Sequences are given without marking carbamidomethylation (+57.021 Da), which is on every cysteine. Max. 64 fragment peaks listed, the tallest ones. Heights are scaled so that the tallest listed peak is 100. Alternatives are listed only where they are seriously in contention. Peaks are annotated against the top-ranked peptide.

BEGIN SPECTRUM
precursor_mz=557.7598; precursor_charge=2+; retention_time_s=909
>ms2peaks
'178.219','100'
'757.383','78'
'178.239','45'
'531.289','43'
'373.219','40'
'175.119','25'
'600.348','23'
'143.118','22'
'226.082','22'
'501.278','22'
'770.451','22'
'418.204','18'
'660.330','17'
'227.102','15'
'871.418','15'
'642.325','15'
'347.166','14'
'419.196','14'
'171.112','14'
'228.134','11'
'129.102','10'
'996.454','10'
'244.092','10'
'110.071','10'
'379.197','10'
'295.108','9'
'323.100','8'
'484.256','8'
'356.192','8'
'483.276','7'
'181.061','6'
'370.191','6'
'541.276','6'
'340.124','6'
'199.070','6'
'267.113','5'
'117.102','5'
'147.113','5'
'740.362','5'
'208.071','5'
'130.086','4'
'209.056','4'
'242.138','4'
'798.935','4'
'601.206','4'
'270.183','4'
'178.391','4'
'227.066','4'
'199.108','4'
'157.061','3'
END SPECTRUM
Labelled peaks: {"y1": 175.12, "b2-H2O": 226.08, "b2-NH3": 227.07, "b2": 244.09, "b3-H2O": 340.12, "y3": 347.17, "y7-H2O^2": 370.19, "y7^2": 379.20, "y4": 418.20, "y5": 531.29, "y6-H2O": 642.33, "y6": 660.33, "y7-NH3": 740.36, "y7": 757.38, "y8": 871.42}
Sequences that fit: {"ENNPELAGDR": "99%"}
Modified residues: none
Chemical formula: C44H71N15O19
Precursor error: -0.0 ppm
Cleavages seen: 7 of 9
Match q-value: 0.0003

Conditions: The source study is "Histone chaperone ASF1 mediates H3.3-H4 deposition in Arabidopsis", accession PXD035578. Taxon: Arabidopsis thaliana. Recorded for this sample: strain: Col-0; method: IP-MS, 140 min gradient, Orbitrap. Digestion of the proteins employed trypsin. Fragmentation method: HCD.